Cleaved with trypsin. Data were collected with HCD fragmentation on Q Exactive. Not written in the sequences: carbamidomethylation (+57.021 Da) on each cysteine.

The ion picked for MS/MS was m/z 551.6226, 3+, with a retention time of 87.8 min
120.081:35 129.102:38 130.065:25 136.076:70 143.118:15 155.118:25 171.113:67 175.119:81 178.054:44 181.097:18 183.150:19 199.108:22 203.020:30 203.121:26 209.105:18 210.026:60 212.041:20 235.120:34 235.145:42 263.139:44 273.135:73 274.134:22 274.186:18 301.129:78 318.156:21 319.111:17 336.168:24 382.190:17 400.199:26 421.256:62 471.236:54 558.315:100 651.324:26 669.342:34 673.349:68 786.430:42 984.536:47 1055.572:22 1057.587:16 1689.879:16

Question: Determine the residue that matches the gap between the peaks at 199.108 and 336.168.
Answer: Spacing 137.060 -> histidine (H), residue mass 137.059.

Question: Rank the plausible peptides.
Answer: {"TPHYVAPTLDHFVR": "confident, 99%"}

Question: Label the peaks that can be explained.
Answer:
120.081 F immonium
136.076 Y immonium
171.113 a2
175.119 y1
181.097 b2-H2O
199.108 b2
235.120 int(PH)
235.145 int(YV-CO)
263.139 int(YV)
273.135 int(HY-CO)
274.186 y2
301.129 int(HY)
318.156 b3-H2O
336.168 b3
400.199 int(HYV)
421.256 y3
471.236 int(HYVA)
558.315 y4
651.324 b6-H2O
669.342 b6
673.349 y5
786.430 y6
984.536 y8
1055.572 y9